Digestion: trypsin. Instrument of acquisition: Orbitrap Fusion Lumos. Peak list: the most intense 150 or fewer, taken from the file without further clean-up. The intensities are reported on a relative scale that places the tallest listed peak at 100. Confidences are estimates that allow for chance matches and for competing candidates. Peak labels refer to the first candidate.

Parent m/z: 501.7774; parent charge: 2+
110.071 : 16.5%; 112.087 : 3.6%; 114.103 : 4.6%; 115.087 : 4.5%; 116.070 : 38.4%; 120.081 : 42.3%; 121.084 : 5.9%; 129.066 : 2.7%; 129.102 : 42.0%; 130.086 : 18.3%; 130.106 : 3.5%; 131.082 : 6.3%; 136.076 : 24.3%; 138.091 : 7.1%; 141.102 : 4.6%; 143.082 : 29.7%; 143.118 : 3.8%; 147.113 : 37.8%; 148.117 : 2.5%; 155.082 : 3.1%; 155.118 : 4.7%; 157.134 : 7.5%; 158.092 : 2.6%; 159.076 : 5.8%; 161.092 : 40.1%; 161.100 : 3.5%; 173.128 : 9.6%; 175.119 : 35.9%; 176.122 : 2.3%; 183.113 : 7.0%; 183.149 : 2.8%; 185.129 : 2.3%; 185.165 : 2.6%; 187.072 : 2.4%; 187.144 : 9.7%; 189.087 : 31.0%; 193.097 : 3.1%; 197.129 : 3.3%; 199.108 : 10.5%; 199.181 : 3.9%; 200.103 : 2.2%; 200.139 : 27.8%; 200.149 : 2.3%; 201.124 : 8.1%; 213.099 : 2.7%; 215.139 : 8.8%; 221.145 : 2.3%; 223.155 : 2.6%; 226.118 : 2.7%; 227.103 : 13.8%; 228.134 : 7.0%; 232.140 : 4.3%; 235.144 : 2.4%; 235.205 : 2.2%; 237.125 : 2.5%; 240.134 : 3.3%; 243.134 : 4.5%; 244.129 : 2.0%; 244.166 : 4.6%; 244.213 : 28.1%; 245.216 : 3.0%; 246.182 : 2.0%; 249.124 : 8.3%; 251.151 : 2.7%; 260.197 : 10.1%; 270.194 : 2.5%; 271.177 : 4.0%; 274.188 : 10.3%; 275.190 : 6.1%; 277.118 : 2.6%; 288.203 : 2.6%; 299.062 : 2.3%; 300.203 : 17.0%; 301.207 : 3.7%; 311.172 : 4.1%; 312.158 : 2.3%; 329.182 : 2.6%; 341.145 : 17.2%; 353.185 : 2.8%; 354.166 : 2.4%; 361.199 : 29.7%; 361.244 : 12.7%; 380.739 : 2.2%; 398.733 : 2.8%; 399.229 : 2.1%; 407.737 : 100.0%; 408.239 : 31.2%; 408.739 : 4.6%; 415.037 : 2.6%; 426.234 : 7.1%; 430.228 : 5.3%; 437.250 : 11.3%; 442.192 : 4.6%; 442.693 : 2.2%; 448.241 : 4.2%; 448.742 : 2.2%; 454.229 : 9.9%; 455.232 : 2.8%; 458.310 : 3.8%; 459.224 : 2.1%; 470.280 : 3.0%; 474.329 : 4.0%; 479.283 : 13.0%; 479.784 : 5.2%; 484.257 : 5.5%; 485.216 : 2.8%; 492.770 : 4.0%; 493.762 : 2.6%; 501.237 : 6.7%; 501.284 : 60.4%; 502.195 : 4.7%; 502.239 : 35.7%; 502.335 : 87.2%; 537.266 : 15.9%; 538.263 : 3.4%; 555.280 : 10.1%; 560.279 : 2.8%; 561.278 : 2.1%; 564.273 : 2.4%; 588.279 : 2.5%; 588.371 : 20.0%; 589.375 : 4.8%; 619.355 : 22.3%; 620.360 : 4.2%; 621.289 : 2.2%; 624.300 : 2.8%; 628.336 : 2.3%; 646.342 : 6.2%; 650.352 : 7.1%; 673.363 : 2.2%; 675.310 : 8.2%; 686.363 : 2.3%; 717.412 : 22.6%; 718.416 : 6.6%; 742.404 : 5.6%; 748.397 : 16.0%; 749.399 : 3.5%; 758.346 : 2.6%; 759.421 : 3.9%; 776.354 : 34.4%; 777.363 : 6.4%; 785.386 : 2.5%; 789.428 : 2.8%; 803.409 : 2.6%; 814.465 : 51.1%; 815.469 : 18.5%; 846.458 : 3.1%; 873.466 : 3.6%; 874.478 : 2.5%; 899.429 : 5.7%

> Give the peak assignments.
147.113 = y1 +K, 260.197 = y2 +I, 361.244 = y3 +T, 474.329 = y4 +I, 588.371 = y5 +N, 717.412 = y6 +E, 814.465 = y7 +P, 407.737 = y7++, 189.087 = b2 +ST, 129.102 = y1-H2O, 130.086 = y1-NH3, 398.733 = y7-H2O++, 624.300 = b6-H2O, 161.092 = a2, 492.770 = p-H2O++, 311.172 = internal NIT-H2O, 329.182 = internal NIT, 341.145 = internal PEN, 442.192 = internal TPEN, 454.229 = internal PENI, 555.280 = internal PENIT, 130.106 = y1-H2O iso1, 148.117 = y1 iso1, 408.239 = y7++ iso1, 408.739 = y7++ iso2, 455.232 = internal PENI iso1, 589.375 = y5 iso1, 718.416 = y6 iso1, 815.469 = y7 iso1

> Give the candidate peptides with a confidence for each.
STPENITIK [near certain, 99%]

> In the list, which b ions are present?
b2.

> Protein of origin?
Rhodanese domain-containing protein (EHI_181530, C4M8R5), residues 633 to 641.

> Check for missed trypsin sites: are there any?
It has none.

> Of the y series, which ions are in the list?
y1, y2, y3, y4, y5, y6 and y7.